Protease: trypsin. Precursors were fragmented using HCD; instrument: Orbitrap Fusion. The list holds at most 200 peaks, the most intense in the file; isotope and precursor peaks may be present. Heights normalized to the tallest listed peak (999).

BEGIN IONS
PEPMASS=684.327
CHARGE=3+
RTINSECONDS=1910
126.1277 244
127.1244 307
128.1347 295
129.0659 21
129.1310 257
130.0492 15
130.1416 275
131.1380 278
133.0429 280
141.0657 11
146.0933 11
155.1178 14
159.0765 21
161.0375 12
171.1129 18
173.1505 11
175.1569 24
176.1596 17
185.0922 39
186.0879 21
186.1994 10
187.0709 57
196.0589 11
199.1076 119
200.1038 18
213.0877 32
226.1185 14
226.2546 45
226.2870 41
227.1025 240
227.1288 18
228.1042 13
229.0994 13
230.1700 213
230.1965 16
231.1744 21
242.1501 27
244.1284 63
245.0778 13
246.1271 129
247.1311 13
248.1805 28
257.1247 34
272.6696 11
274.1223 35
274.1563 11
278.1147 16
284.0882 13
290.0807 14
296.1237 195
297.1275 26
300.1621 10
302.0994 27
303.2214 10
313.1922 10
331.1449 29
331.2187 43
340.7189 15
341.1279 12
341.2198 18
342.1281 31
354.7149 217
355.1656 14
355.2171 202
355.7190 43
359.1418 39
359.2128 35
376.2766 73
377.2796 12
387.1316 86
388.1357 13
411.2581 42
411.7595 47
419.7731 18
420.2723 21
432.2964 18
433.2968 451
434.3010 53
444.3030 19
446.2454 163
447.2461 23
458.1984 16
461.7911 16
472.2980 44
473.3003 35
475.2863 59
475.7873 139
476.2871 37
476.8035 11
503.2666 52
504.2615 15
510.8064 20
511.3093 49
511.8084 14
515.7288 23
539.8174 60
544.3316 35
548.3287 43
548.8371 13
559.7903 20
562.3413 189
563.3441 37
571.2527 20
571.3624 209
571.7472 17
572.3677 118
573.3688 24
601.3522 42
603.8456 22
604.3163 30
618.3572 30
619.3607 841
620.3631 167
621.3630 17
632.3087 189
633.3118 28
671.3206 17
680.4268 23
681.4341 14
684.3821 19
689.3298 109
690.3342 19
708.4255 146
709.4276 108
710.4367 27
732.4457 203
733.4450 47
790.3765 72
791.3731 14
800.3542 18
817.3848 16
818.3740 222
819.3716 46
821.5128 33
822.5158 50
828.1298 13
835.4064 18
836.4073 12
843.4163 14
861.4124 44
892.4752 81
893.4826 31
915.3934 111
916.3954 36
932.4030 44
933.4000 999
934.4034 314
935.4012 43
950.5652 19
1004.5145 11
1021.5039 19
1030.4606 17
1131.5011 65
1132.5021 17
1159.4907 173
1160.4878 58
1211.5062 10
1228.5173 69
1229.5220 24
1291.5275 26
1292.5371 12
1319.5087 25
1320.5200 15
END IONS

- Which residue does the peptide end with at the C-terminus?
  It is lysine (K).

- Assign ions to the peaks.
  376.28 [y1 +K[TMT6plex]] | 433.30 [y2 +G] | 562.34 [y3 +E] | 619.36 [y4 +G] | 732.45 [y5 +L] | 892.48 [y6 +C[Carbamidomethyl]] | 559.79 [y8^2 +PE] | 331.22 [b1 +[TMT6plex]-T] | 446.25 [b2 +D] | 503.27 [b3 +G] | 632.31 [b4 +E] | 689.33 [b5 +G] | 818.37 [b6 +E] | 933.40 [b7 +D] | 1030.46 [b8 +P] | 1159.49 [b9 +E] | 544.33 [y3-H2O] | 272.67 [y3-H2O^2] | 601.35 [y4-H2O] | 671.32 [b5-H2O] | 915.39 [b7-H2O] | 303.22 [a1] | 604.32 [a4] | 790.38 [a6] | 1131.50 [a9] | 159.08 [internal-GE-CO] | 171.11 [internal-LG] | 185.09 [internal-DP-CO] | 187.07 [internal-GE] | 199.11 [internal-PE-CO] | 213.09 [internal-DP] | 227.10 [internal-PE] | 245.08 [internal-ED] | 246.13 [internal-C[Carbamidomethyl]L-CO] | 274.12 [internal-C[Carbamidomethyl]L] | 284.09 [internal-DGE-H2O] | 290.08 [internal-EC[Carbamidomethyl]] | 302.10 [internal-DGE] | 331.14 [internal-C[Carbamidomethyl]LG] | 342.13 [internal-EDP] | 387.13 [internal-PEC[Carbamidomethyl]] | 133.04 [immonium C(cam)] | 230.17 [intact tag] | 126.13 [tag reporter] | 127.12 [tag reporter] | 128.13 [tag reporter] | 129.13 [tag reporter] | 130.14 [tag reporter] | 131.14 [tag reporter] | 228.10 [internal-PE+i] | 231.17 [intact tag+i] | 247.13 [internal-C[Carbamidomethyl]L-CO+i] | 377.28 [y1+i] | 388.14 [internal-PEC[Carbamidomethyl]+i] | 434.30 [y2+i] | 447.25 [b2+i] | 563.34 [y3+i] | 620.36 [y4+i] | 621.36 [y4+2i] | 633.31 [b4+i] | 690.33 [b5+i] | 733.45 [y5+i] | 791.37 [a6+i] | 819.37 [b6+i] | 893.48 [y6+i] | 916.40 [b7-H2O+i] | 934.40 [b7+i] | 935.40 [b7+2i] | 1132.50 [a9+i] | 1160.49 [b9+i]

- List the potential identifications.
  1) [TMT6plex]-TDGEGEDPEC[Carbamidomethyl]LGEGK[TMT6plex] [firm, 99%]